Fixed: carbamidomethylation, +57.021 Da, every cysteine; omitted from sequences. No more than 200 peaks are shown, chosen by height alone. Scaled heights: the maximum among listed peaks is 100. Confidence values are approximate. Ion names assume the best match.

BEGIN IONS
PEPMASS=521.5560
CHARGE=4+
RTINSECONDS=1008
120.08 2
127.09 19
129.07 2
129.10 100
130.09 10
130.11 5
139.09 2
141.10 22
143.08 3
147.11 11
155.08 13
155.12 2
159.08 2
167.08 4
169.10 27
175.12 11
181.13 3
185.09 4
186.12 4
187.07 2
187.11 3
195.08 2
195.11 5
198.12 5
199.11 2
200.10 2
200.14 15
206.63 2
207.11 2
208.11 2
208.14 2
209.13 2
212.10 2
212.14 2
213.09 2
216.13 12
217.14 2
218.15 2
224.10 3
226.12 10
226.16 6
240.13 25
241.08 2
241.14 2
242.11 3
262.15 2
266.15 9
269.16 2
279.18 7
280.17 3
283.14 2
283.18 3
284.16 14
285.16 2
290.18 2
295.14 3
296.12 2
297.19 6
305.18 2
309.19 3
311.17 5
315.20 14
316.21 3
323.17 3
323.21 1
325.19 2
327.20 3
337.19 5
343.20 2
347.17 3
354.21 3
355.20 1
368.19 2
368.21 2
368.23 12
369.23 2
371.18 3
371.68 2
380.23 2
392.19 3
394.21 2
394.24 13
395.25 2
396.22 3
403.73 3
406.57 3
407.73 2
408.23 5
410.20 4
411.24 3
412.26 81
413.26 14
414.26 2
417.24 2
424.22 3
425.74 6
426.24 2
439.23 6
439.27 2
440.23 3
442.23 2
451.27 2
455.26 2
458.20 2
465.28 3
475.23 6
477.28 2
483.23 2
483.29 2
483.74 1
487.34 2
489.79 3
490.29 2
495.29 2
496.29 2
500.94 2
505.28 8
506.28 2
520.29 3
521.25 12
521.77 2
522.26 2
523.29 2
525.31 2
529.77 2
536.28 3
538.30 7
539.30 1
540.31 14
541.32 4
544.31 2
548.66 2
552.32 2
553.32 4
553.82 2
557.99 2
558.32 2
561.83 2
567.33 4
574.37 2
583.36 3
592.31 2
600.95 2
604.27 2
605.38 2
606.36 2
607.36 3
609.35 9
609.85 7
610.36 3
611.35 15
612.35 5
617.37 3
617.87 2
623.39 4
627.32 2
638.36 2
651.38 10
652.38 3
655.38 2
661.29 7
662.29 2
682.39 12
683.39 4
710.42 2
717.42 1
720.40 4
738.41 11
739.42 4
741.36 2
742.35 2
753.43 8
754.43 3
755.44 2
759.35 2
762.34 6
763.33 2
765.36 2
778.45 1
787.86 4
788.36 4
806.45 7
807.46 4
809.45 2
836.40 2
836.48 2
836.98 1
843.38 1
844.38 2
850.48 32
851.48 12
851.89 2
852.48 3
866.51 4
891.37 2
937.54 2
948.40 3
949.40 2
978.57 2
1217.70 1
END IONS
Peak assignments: y1-H2O at 129.10, y4 at 412.26, y10 at 850.48, b4-NH3^2 at 169.10, int PAA at 240.13, int GP-CO at 127.09, y2-H2O at 200.14, y7 at 611.35, y4+i at 413.26, y6 at 540.31, y3 at 315.20, int GP at 155.08, y4-H2O at 394.24, int KPAA at 368.23, int SK at 216.13, y10+i at 851.48, y8 at 682.39, b8 at 738.41, y1 at 147.11, int PAG at 226.12, y1-NH3 at 130.09, b7 at 651.38, y14^2 at 609.35, int APP at 266.15, y9 at 753.43, y14^2+i at 609.85, b3-H2O at 279.18, b6 at 538.30, y10^2 at 425.74, b2 at 226.16, b3 at 297.19, int PAAAGA at 439.23, int SK-H2O at 198.12, y1-H2O+i at 130.11, int PP at 195.11, y7+i at 612.35, b4-NH3 at 337.19, int PAAA at 311.17, int PS at 185.09, b9 at 866.51, b12^2 at 553.32, a7 at 623.39, int PAGPS at 410.20, b8+i at 739.42, y6+i at 541.32, int PS-H2O at 167.08, b8-H2O at 720.40, y8+i at 683.39, int GPS at 242.11, y11^2 at 489.79, y9+i at 754.43, b7+i at 652.38, b3-NH3 at 280.17, y10+2i at 852.48, int PAAKP at 465.28, int AA at 143.08, y3+i at 316.21, int PAGP at 323.17, b4 at 354.21, int PSISKP at 610.36, b13^2 at 617.37, int PAAAGA+i at 440.23, int GPS-H2O at 224.10, y14^3 at 406.57, y10^2+i at 426.24, y5 at 483.29, y2 at 218.15, b2-NH3 at 209.13, y4-H2O+i at 395.25, y6-NH3 at 523.29, int AG at 129.07, y4^2 at 206.63, y11 at 978.57, int AAG at 200.10, int KPAA+i at 369.23, b13^2+i at 617.87, b12^2+i at 553.82, int PAA+i at 241.14, b19^3 at 557.99, int PAAAG at 368.19, y13-NH3^2 at 552.32, int SK+i at 217.14, y12^2 at 525.31, b2-H2O at 208.14, b19^3+i at 558.32, b12-H2O^2 at 544.31, b19^2 at 836.48, a8 at 710.42, b5 at 451.27, y4+2i at 414.26, y11^2+i at 490.29, b19^2+i at 836.98, b6+i at 539.30, int GPSI at 355.20, y14 at 1217.70
ID: KPAGPSISKPAAKPAAAGAPPAK - near certain
PTMs: none; Formula: C94H159N27O26; Calculated monoisotopic mass: 2082.1950 Da; Precursor error: -0.0 ppm; Matched intensity: 70%; Bonds covered: 20 of 22; Protein match: Myosin light chain 6B (MYL6B, P14649); Organism: Homo sapiens

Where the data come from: Sample from Homo sapiens. Sample conditions: clinical group: histologically normal; time: fetal; material: testis; extract: basic reversed-phase peptide fractionation; method: basic reversed-phase fractionation, LTQ Orbitrap Elite; fraction: 13. Protease used: trypsin. Fragmentation: HCD.